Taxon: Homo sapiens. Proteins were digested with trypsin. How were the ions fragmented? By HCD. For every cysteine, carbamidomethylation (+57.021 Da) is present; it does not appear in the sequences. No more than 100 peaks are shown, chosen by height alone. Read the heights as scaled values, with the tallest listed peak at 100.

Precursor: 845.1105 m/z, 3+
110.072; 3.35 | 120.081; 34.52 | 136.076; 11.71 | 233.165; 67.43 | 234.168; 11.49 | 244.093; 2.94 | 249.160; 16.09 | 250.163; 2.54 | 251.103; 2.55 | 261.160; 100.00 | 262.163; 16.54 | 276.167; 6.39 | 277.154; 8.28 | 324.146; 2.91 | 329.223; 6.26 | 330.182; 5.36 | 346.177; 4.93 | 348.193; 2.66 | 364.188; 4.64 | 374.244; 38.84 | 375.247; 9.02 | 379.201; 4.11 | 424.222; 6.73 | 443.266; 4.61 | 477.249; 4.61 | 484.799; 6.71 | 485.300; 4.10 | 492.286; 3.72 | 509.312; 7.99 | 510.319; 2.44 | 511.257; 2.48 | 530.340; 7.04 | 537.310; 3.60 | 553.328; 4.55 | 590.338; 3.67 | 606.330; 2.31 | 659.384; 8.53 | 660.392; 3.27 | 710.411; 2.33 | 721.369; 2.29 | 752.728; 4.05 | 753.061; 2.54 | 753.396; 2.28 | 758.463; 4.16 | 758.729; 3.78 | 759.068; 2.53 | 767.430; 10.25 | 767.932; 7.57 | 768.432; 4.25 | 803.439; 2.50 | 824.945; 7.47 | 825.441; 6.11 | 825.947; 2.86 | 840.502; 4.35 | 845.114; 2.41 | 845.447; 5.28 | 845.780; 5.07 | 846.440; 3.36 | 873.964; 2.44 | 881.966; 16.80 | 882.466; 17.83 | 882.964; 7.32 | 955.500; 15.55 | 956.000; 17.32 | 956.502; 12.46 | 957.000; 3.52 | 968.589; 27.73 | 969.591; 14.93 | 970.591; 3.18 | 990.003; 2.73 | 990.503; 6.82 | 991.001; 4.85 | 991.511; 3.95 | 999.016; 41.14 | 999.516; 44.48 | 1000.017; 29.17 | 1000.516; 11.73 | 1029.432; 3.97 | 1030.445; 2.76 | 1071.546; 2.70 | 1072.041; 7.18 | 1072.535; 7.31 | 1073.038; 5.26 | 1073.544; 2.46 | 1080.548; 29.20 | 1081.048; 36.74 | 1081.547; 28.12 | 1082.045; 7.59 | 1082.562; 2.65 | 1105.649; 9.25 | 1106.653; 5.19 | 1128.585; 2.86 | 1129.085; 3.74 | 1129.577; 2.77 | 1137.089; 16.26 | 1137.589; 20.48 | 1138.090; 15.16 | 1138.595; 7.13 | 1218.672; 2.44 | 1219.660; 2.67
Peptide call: LFLYSFNDNNSIHPLVEVQRK [99%]
Precursor mass error: -1.1 ppm | Bond coverage: 12 of 20
Annotation:
| m/z | ion |
|---|---|
| 261.160 | b2+ |
| 233.165 | a2+ |
| 999.516 | y17++ isotope |
| 999.016 | y17++ |
| 374.244 | b3+ |
| 1081.048 | y18++ isotope |
| 120.081 | Imm-F |
| 1080.548 | y18++ |
| 1000.017 | y17++ 2nd isotope |
| 1081.547 | y18++ 2nd isotope |
| 968.589 | y8+ |
| 1137.589 | y19++ isotope |
| 882.466 | y15++ isotope |
| 956.000 | y16++ isotope |
| 881.966 | y15++ |
| 262.163 | b2+ isotope |
| 1137.089 | y19++ |
| 249.160 | LY-CO internal |
| 955.500 | y16++ |
| 1138.090 | y19++ 2nd isotope |
| 969.591 | y8+ isotope |
| 956.502 | y16++ 2nd isotope |
| 1000.516 | y17++ 3rd isotope |
| 136.076 | Imm-Y |
| 234.168 | a2+ isotope |
| 767.430 | y13++ |
| 1105.649 | y9+ |
| 375.247 | b3+ isotope |
| 659.384 | y5+ |
| 277.154 | LY internal |
| 509.312 | a4+ |
| 1082.045 | y18++ 3rd isotope |
| 767.932 | y13++ isotope |
| 824.945 | y14++ |
| 882.964 | y15++ 2nd isotope |
| 1072.535 | y18-NH3++ isotope |
| 1072.041 | y18-NH3++ |
| 1138.595 | y19++ 3rd isotope |
| 530.340 | y4+ |
| 990.503 | y17-NH3++ |
| 424.222 | FLY internal |
| 484.799 | y8++ |
| 825.441 | y14++ isotope |
| 845.447 | p+++ isotope |
| 1073.038 | y18-NH3++ 2nd isotope |
| 1106.653 | y9+ isotope |
| 845.780 | p+++ 2nd isotope |
| 346.177 | LYS-H2O internal |
| 991.001 | y17-NH3++ isotope |
| 364.188 | LYS internal |
| 553.328 | y9++ |
| 768.432 | y13++ 2nd isotope |
| 485.300 | y8++ isotope |
| 991.511 | y17-NH3++ 2nd isotope |
| 1129.085 | y19-NH3++ isotope |
| 537.310 | b4+ |
| 957.000 | y16++ 3rd isotope |
| 110.072 | Imm-H |
| 660.392 | y5+ isotope |
| 970.591 | y8+ 2nd isotope |
| 825.947 | y14++ 2nd isotope |
| 1128.585 | y19-NH3++ |
| 1129.577 | y19-NH3++ 2nd isotope |
| 990.003 | y17-H2O++ |
| 1071.546 | y18-H2O++ |
| 251.103 | YS internal |
| 250.163 | LY-CO internal isotope |
| 511.257 | FLYS internal |
| 1073.544 | y18-NH3++ 3rd isotope |
| 510.319 | a4+ isotope |
| 845.114 | p+++ |
| 710.411 | y12++ |
| 606.330 | b5-H2O+ |